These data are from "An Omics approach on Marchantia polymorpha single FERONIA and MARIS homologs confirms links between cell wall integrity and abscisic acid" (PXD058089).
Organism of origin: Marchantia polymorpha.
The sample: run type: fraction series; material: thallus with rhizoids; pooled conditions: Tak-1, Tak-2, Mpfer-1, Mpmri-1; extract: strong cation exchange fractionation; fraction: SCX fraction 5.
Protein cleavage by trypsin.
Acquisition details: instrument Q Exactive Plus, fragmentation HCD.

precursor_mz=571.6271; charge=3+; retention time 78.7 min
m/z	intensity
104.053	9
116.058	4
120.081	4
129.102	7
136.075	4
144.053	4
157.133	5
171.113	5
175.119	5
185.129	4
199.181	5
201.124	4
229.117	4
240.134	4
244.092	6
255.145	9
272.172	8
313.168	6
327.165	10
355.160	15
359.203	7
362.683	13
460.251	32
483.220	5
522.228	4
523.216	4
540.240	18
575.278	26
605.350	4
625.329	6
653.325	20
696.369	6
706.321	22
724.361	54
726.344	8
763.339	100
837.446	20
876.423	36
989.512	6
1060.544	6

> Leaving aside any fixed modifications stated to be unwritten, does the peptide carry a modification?
No modifications to list.

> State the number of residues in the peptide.
Length: 17 residues.

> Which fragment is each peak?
{"y1 +R": 175.119, "y2 +P": 272.172, "y3 +S": 359.203, "y4 +T": 460.251, "y5 +D": 575.278, "y6 +M": 706.321, "y7 +G": 763.339, "y8 +I": 876.423, "y9 +I": 989.512, "y10 +A": 1060.544, "b3 +PAA": 240.134, "b4 +D": 355.160, "b5 +Q": 483.220, "b6 +G": 540.240, "b7 +I": 653.325, "b8 +A": 724.361, "b9 +I": 837.446, "y2-NH3": 255.145, "b6-H2O": 522.228, "b6-NH3": 523.216, "a4": 327.165, "a7": 625.329, "a8": 696.369, "int. IA-CO": 157.133, "int. GI": 171.113, "int. IA": 185.129, "int. DQ": 244.092, "imm. M": 104.053}

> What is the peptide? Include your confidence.
1) PAADQGIAIIGMDTSPR: 0.99

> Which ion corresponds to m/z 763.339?
The peak at m/z 763.339 is y7: the last 7 residues (GMDTSPR), charge 1+.

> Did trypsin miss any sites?
None were missed.

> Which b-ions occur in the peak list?
b3, b4, b5, b6, b7, b8 and b9.